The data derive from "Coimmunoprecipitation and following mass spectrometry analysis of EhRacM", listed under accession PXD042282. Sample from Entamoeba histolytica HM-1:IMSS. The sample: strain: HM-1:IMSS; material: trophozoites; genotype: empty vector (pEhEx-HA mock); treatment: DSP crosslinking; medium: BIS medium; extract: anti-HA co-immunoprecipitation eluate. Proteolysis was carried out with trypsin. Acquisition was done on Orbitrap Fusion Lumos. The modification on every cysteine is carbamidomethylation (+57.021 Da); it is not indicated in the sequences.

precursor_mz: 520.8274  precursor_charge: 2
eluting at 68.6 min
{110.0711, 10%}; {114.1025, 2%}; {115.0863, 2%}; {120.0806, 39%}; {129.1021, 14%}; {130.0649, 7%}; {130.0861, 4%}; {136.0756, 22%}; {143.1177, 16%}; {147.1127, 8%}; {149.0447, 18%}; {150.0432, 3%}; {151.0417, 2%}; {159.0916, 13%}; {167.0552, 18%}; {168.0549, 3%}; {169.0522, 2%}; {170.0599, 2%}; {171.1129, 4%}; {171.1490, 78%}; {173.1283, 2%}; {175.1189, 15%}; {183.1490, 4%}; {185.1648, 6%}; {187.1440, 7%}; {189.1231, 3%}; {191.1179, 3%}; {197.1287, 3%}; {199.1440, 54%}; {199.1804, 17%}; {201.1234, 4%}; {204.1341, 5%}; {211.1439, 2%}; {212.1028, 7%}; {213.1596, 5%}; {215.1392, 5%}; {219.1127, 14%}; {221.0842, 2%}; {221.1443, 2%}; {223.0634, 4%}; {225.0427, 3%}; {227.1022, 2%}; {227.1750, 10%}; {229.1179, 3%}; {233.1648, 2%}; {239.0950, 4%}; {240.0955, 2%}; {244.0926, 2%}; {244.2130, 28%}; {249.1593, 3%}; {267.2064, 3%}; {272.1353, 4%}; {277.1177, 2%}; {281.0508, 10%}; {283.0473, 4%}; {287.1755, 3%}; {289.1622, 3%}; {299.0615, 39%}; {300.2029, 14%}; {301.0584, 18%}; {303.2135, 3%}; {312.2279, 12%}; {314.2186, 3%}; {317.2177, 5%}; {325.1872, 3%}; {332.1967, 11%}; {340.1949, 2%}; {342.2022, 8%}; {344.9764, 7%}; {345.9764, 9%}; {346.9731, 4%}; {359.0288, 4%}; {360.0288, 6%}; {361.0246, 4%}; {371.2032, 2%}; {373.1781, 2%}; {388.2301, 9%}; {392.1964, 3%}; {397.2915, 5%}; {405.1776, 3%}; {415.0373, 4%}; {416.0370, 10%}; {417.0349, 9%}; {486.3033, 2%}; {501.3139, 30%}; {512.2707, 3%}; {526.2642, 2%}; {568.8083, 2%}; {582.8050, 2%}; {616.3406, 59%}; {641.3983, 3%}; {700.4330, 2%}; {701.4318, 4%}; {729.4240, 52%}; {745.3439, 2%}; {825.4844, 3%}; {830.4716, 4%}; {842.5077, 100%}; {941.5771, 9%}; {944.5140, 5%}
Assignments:
a(2) 171.1490
y(1) 175.1189
int. VL-CO 185.1648
b(2) 199.1440
int. LL-CO 199.1804
int. LD-CO 201.1234
int. VL 213.1596
int. LL 227.1750
int. LD 229.1179
y(2)-NH3 272.1353
y(2) 289.1622
b(3) 312.2279
int. LLD 342.2022
y(3)-NH3 371.2032
y(3) 388.2301
y(4) 501.3139
y(5) 616.3406
y(6) 729.4240
y(7)-NH3 825.4844
y(7) 842.5077
y(8) 941.5771
Peptide: VVLLDIVNR (secure)
Error: +1.2 ppm
Intensity explained: 48%
Backbone bonds with an ion: 8 of 8
Taxon: Entamoeba histolytica